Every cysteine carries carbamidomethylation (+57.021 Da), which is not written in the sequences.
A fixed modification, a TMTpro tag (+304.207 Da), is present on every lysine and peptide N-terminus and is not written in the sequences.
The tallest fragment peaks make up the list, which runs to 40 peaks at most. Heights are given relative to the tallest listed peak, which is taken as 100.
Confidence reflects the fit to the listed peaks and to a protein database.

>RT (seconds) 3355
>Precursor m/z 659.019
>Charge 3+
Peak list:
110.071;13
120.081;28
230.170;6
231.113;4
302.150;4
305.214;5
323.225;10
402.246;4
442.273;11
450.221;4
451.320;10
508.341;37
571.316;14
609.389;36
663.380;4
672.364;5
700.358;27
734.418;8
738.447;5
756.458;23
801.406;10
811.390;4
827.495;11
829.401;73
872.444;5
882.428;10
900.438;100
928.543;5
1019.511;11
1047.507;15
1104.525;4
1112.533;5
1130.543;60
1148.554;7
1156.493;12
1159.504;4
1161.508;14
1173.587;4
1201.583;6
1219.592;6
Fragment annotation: 451.32: y1 | 508.34: y2 | 609.39: y3 | 756.46: y4 | 827.50: y5 | 928.54: y6 | 442.27: b1 | 571.32: b2 | 700.36: b3 | 829.40: b4 | 900.44: b5 | 1047.51: b6 | 1148.55: b7 | 1219.59: b8 | 738.45: y4-H2O | 811.39: b4-H2O | 882.43: b5-H2O | 1130.54: b7-H2O | 1201.58: b8-H2O | 672.36: a3 | 801.41: a4 | 872.44: a5 | 1019.51: a6 | 110.07: H immonium | 120.08: F immonium | 305.21: cleaved tag
Candidates, best first: {"HEEEAFTAFTGK": "very strong, 99%"}
Mods: only the fixed ones
Formula: C77[13C]14H137N17[15N]4O27
Monoisotopic mass: 1974.0344 Da
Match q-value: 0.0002

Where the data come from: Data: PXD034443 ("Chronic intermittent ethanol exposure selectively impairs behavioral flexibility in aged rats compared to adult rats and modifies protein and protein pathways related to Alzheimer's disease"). Origin (species): Rattus norvegicus. The protease here was trypsin. Instrument used: Q Exactive HF.